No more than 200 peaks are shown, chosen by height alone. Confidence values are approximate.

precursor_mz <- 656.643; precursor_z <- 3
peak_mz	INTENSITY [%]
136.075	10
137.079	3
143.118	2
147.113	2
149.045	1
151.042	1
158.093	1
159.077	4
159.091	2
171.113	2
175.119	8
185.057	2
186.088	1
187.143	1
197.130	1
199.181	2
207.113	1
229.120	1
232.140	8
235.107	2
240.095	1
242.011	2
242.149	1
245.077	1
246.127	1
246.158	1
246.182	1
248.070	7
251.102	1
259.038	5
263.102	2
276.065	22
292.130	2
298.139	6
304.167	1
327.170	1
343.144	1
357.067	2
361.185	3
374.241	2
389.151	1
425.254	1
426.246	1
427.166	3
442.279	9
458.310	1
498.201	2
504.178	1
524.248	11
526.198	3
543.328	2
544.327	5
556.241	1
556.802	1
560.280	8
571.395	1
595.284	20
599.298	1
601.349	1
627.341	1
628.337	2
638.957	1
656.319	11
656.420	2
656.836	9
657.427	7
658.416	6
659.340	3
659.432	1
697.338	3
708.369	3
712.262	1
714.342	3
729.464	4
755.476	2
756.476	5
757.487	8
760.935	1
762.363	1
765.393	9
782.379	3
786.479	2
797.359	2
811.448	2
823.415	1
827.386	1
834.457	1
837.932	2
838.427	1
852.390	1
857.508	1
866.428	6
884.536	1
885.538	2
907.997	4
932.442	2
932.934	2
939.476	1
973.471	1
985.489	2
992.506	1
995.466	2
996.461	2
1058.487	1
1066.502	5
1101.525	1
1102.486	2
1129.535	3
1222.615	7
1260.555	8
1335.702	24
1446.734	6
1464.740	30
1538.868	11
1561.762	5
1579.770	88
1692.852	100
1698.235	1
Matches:
- DC[+57.0215]LDELRAETGIAYEGR [very strong]
Calculated mass: 1966.9055 Da; Share of listed intensity explained: 68%; Source protein: D-amino acid dehydrogenase 1 (dadA1, Q9HTQ0); Position in protein: 117-133; Taxon: Pseudomonas aeruginosa; Measured neutral mass: 1966.907 Da
Identified fragments:
y(1) 175.119
y(2) 232.140
y(3) 361.185
y(4) 524.248
y(5) 595.284
y(6) 708.369
y(7) 765.393
y(8) 866.428
y(9) 995.466
y(10) 1066.502
y(11) 1222.615
y(12) 1335.702
y(13) 1464.740
y(14) 1579.770
y(15) 1692.852
b(2) 276.065
b(3) 389.151
b(4) 504.178
b(9) 1102.486
b(11) 1260.555
y(1)-NH3 158.093
y(12)-H2O++ 659.340
y(13)-H2O 1446.734
y(14)-H2O 1561.762
y(15)-H2O++ 837.932
a(2) 248.070
GI-CO internal 143.118
TG internal 159.077
GI internal 171.113
AY-CO internal 207.113
LD internal 229.120
AY internal 235.107
GIA internal 242.149
DE internal 245.077
imm Y 136.075
imm Y iso1 137.079
y(15)-H2O++ iso1 838.427
y(9) iso1 996.461

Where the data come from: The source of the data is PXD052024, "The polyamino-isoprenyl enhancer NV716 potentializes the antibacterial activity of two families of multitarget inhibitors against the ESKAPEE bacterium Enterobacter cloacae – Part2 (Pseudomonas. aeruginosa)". Sample: Pseudomonas aeruginosa BWHPSA046. Sample conditions: strain: PAO1; material: total cell lysate; extract: streptavidin enrichment of desthiobiotin-clicked proteins. Proteins were subjected to digestion with trypsin. The instrument was Q Exactive Plus. Fragment m/z values are singly charged equivalents where a charge could be assigned, and as recorded otherwise.